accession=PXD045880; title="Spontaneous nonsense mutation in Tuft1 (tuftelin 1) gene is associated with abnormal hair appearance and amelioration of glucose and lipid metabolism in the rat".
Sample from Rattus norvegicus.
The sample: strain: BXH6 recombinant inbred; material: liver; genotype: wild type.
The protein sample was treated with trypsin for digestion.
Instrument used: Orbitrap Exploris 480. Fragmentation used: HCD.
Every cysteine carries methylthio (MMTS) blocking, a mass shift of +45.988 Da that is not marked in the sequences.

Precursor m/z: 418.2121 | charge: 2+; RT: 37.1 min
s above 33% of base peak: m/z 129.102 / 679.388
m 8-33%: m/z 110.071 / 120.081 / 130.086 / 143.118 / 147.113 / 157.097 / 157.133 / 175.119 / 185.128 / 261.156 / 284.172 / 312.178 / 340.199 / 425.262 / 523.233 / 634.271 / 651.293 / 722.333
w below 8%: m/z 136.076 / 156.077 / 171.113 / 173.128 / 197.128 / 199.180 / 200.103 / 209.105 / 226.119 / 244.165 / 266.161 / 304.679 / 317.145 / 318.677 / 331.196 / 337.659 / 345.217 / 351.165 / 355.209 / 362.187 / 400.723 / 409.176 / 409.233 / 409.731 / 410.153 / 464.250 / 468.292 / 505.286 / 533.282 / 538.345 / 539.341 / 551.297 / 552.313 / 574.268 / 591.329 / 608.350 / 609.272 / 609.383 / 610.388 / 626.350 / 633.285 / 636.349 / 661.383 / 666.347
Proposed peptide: IAQLCNK
Assignment confidence: 99%
Mods: only the fixed ones | Formula: C34H62N10O10S2 | Theoretical neutral mass: 834.4092 Da | Precursor error: +0.6 ppm | Share of listed intensity explained: 38% | Backbone bonds with an ion: 6 of 6 | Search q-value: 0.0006 | Protein's organism: Rattus norvegicus | Stretches of unproven order: none
Identified fragments: y(1) (147.113) | y(2) (261.156) | y(3) (410.153) | y(4) (523.233) | y(5) (651.293) | y(6) (722.333) | b(2) (185.128) | y(1)-H2O (129.102) | y(1)-NH3 (130.086) | y(5)-NH3 (634.271) | a(2) (157.133)